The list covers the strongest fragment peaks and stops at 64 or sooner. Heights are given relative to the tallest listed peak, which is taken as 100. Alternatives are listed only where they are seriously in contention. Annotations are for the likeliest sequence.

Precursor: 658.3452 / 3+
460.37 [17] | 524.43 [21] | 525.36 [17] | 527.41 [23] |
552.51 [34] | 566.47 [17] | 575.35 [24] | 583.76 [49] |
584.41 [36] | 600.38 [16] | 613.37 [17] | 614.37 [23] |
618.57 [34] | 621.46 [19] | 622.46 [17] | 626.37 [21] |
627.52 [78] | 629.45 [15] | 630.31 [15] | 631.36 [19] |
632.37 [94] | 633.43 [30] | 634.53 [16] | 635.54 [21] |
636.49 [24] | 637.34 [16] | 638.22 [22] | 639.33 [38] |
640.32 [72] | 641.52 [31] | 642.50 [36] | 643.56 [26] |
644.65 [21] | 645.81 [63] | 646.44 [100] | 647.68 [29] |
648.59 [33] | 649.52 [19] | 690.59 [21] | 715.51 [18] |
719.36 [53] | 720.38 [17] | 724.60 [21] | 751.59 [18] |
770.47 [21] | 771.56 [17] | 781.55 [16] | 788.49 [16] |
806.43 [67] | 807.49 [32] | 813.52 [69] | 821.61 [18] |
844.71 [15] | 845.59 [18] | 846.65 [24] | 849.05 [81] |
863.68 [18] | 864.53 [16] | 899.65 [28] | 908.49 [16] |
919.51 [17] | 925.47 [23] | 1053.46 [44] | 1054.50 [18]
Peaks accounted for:
| m/z | ion |
|---|---|
| 460.37 | y4 or y9^2+ |
| 524.43 | y10^2+ |
| 527.41 | b10^2+ |
| 575.35 | y5 |
| 583.76 | b11^2+ |
| 614.37 | y6-18 |
| 618.57 | b12-18^2+ |
| 627.52 | b12^2+ |
| 632.37 | y6 |
| 633.43 | y6 M+1 |
| 719.36 | y7 |
| 720.38 | y7 M+1 |
| 724.60 | y14^2+ |
| 806.43 | y8 |
| 899.65 | b18^2+ |
| 919.51 | y9 |
| 925.47 | b9 |
| 1053.46 | b10 |
| 1054.50 | b10 M+1 |
Rank 1: AIVQLEDGVQISSGDTLAR at M+1
Confidence: 90%
Close rivals: none close
Molecular formula: C83H142N24O31; Calculated mass: 1971.0273 Da; Bonds covered: 8 of 18; Observed mass: 1972.014 Da (M+1 peak); Residues the ladder does not order: A1-L5, E6-V9, D15-A18

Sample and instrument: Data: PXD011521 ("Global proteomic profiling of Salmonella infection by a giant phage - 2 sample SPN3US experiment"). Proteins were subjected to digestion with trypsin. Instrument for these spectra: LTQ Orbitrap Velos. MS2 resolution: low (0.5 m/z tolerance).